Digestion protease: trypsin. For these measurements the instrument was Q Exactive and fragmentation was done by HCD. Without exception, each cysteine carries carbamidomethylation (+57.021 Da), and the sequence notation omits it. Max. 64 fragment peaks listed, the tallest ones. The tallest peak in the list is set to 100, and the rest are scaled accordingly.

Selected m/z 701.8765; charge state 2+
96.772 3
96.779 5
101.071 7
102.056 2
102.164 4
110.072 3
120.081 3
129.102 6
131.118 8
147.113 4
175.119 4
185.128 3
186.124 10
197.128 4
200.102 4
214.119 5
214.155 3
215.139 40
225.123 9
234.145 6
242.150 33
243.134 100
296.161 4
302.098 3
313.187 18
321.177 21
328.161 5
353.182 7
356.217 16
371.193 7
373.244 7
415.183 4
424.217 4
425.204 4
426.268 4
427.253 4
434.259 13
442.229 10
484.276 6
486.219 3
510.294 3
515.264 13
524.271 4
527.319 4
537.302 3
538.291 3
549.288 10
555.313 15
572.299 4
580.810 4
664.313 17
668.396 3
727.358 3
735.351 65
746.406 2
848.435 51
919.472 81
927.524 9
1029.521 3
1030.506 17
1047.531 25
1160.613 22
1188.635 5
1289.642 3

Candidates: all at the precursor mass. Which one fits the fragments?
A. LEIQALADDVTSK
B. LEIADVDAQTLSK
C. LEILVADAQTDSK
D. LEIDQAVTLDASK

Candidate A. Per candidate, the matched b and y ions number 17 for A, 10 for B, 9 for C and 9 for D.

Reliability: almost certain
Peak assignments: y1 +K 147.113, y2 +S 234.145, y4 +VT 434.259, y5 +D 549.288, y6 +D 664.313, y7 +A 735.351, y8 +L 848.435, y9 +A 919.472, y10 +Q 1047.531, y10^2 524.271, y11 +I 1160.613, y11^2 580.810, b2 +LE 243.134, b3 +I 356.217, b4 +Q 484.276, b5 +A 555.313, b6 +L 668.396, y1-18 129.102, y10-18 1029.521, y10-17 1030.506, y10-18^2 515.264, y11-17^2 572.299, b2-18 225.123, b5-18 537.302, b5-17 538.291, a2 215.139, a5 527.319, internal AL 185.128, internal QA 200.102, internal IQ-28 214.155, internal IQ 242.150, internal ADD 302.098, internal IQA 313.187, internal EIQ-18 353.182, internal EIQ 371.193, internal LADD 415.183, internal IQAL 426.268, internal EIQA 442.229, imm Q 101.071, imm E 102.056